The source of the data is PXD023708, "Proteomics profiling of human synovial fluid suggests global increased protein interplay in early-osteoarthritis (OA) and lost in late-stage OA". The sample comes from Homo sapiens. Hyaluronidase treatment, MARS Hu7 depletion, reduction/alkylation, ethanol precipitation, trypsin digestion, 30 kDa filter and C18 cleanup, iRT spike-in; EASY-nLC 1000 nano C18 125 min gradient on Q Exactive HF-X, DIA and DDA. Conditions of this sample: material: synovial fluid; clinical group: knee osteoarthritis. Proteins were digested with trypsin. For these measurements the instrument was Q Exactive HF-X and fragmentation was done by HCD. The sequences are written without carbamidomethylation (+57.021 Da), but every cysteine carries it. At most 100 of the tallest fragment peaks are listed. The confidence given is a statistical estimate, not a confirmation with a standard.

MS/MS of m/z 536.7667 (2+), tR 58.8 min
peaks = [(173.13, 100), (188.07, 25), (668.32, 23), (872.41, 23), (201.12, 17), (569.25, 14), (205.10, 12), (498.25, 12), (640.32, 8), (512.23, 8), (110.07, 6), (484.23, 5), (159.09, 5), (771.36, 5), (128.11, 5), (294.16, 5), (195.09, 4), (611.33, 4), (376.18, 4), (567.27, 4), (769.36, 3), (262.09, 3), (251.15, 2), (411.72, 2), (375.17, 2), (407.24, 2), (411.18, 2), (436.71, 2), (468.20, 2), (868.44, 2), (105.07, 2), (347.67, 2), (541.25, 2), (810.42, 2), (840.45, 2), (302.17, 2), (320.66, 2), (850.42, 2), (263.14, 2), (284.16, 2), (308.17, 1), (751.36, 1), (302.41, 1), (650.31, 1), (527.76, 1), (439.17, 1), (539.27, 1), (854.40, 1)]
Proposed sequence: SITCIHGVW (secure, 99%)
Modified residues: only the fixed ones
Monoisotopic mass: 1071.5172 Da
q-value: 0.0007
Protein match: Complement factor H (CFH, P08603)
Protein positions: 730-738
Order not fixed by the main ion series: S1-I2, H6-V8
Fragment assignments:
y1: 205.10
y4: 498.25
y5: 611.33
y6: 771.36
y7: 872.41
y7²⁺: 436.71
b2: 201.12
b3: 302.17
b8: 868.44
y7-H2O: 854.40
b3-H2O: 284.16
b6-H2O²⁺: 347.67
b7-H2O²⁺: 376.18
b8-H2O: 850.42
a2: 173.13
precursor-H2O²⁺: 527.76
int(HG): 195.09
int(IH): 251.15
int(TC): 262.09
int(HGV): 294.16
int(IHG): 308.17
int(ITC): 375.17
int(IHGV): 407.24
int(CIH): 411.18
int(CIHG): 468.20
int(TCIH): 512.23
Imm-H: 110.07
Imm-W: 159.09